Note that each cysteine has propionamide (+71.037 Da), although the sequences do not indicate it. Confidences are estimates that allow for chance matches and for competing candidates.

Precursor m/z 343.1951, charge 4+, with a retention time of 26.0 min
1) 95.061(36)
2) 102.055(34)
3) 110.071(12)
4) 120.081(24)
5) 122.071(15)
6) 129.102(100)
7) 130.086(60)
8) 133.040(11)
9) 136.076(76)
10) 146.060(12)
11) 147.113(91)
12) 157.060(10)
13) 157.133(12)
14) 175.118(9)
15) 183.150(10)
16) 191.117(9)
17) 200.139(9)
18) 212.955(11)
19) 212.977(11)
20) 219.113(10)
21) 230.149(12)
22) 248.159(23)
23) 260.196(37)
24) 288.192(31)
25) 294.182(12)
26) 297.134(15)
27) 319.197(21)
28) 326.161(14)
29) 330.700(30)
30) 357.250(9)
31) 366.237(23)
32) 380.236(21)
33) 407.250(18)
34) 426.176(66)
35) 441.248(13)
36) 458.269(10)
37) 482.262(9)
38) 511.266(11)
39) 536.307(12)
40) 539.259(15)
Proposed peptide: LRHPVGVEYATK
Confidence: very high
Other possibilities: none
Modifications: none | Chemical formula: C62H100N18O17 | Monoisotopic mass: 1368.7514 Da | Share of listed intensity explained: 53% | Bonds covered: 7 of 11 | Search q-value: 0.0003 | Protein match: Haloacid dehalogenase-like hydrolase domain-containing protein 3 (HDHD3, Q5E9D6) | Species: Bos taurus
Fragment assignments: imm. E (102.055), imm. H (110.071), y1-H2O+ (129.102), y1-NH3+ (130.086), imm. Y (136.076), y1+ (147.113), y2-H2O+ (230.149), y2+ (248.159), y3+ (319.197), b6++ (330.700), b7++ (380.236), b3+ (407.250), y4+ (482.262)

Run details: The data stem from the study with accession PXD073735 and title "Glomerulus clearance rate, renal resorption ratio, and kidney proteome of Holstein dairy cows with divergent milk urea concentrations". The sample material stems from Bos taurus. Experimental condition: strain: German Holstein; material: kidney cortex and medulla; medium: total mixed ration, 15% crude protein. Cleavage enzyme: trypsin. Acquisition was done on Q Exactive HF.